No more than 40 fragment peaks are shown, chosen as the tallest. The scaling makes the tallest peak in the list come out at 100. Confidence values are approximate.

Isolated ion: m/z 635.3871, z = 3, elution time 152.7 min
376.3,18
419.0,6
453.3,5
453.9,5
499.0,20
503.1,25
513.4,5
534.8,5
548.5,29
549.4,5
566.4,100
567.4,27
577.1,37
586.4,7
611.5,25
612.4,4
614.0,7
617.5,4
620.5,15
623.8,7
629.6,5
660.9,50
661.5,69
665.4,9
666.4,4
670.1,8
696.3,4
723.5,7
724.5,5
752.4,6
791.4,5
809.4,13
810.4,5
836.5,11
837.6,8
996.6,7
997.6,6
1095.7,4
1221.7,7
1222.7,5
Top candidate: [TMT6plex]-IGLPILC[Carbamidomethyl]VGSVW[Trp->Kynurenin]K[TMT6plex], probability 0.90
Modifications: a TMT 6/10/11-plex tag on the N-terminus, carbamidomethylation on C7, oxidation to kynurenine on W12 and a TMT 6/10/11-plex tag on K13 | Calculated mass: 1903.1371 Da | Precursor mass error: +1.3 ppm | Share of listed intensity explained: 74% | Backbone bonds with an ion: 9 of 12 | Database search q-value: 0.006 | Source protein: N-acetyl-D-glucosamine kinase (NAGK, Q9UJ70) | Residues: 262-274 | Observed mass: 1903.139 Da | Residues the ladder does not order: I1-L3, P4-I5
Assigned peaks:
376.3,18 = y1+
419.0,6 = b6++
453.3,5 = unassigned
453.9,5 = unassigned
499.0,20 = b7++
503.1,25 = unassigned
513.4,5 = b3+
534.8,5 = y7++
548.5,29 = b8++
549.4,5 = unassigned
566.4,100 = y2+
567.4,27 = y2+ iso1
577.1,37 = b9++
586.4,7 = unassigned
611.5,25 = b10-H2O++
612.4,4 = unassigned
614.0,7 = unassigned
617.5,4 = unassigned
620.5,15 = b10++
623.8,7 = unassigned
629.6,5 = unassigned
660.9,50 = b11-H2O++
661.5,69 = unassigned
665.4,9 = y3+
666.4,4 = y3+ iso1
670.1,8 = b11++
696.3,4 = y10++
723.5,7 = b5+
724.5,5 = unassigned
752.4,6 = y4+
791.4,5 = y5-H2O+
809.4,13 = y5+
810.4,5 = y5+ iso1
836.5,11 = b6+
837.6,8 = unassigned
996.6,7 = b7+
997.6,6 = b7+ iso1
1095.7,4 = b8+
1221.7,7 = b10-H2O+
1222.7,5 = b10-H2O+ iso1

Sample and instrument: The material is from Homo sapiens. Conditions of this sample: fraction: 18. Protein digestion was performed with trypsin. Acquisition details: instrument Orbitrap Fusion Lumos, fragmentation CID. The fragment scans are low resolution (about ±0.5 m/z).